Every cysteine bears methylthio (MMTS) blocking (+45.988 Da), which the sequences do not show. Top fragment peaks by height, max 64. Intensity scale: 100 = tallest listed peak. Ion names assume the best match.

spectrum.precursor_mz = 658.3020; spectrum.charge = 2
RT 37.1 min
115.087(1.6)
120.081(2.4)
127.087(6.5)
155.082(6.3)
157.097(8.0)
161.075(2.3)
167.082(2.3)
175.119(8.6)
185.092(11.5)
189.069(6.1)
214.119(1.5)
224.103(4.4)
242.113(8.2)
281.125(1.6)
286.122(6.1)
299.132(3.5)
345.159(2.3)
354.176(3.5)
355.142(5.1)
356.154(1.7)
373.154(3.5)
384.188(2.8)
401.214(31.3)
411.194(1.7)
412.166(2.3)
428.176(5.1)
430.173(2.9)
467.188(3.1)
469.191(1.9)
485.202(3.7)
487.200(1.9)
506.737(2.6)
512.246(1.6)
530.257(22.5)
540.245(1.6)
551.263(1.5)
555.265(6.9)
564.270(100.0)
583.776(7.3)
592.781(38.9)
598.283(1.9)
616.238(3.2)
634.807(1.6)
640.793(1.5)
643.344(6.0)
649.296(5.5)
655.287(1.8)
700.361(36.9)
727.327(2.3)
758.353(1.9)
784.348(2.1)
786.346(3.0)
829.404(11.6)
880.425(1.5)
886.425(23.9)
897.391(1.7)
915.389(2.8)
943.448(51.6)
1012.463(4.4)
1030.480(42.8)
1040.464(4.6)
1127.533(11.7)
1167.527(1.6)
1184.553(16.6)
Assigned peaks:
- y1, 175.119
- y3, 401.214
- y4, 530.257
- y5, 643.344
- y6, 700.361
- y7, 829.404
- y8, 886.425
- y9, 943.448
- y10, 1030.480
- y11, 1127.533
- y11²⁺, 564.270
- y12, 1184.553
- y12²⁺, 592.781
- b2, 189.069
- b3, 286.122
- b4, 373.154
- b5, 430.173
- b6, 487.200
- b7, 616.238
- b9, 786.346
- b10, 915.389
- y3-NH3, 384.188
- y4-H2O, 512.246
- y10-H2O, 1012.463
- y10-H2O²⁺, 506.737
- y11-H2O²⁺, 555.265
- y12-NH3, 1167.527
- y12-H2O²⁺, 583.776
- b4-H2O, 355.142
- b5-H2O, 412.166
- b6-H2O, 469.191
- a2, 161.075
- a4, 345.159
- a9, 758.353
- p-H2O²⁺, 649.296
- internal GP-CO, 127.087
- internal GP, 155.082
- internal PS-CO, 157.097
- internal PS-H2O, 167.082
- internal PS, 185.092
- internal GPS-H2O, 224.103
- internal GPS, 242.113
- internal PSGGE, 428.176
- internal PSGGEG, 485.202
Peptide: MGPSGGEGIEPER
ID confidence: 0.99
Chemical formula: C53H86N16O21S
Calculated monoisotopic mass: 1314.5874 Da
Error: +1.5 ppm
Intensity explained: 93%
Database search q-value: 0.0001
Protein's organism: Rattus norvegicus
Neutral mass: 1314.589 Da

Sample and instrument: This one is from Rattus norvegicus. Sample conditions: strain: BXH6 recombinant inbred; material: liver; genotype: wild type. The peptides result from digestion with trypsin. Precursors were fragmented using HCD; instrument: Orbitrap Exploris 480.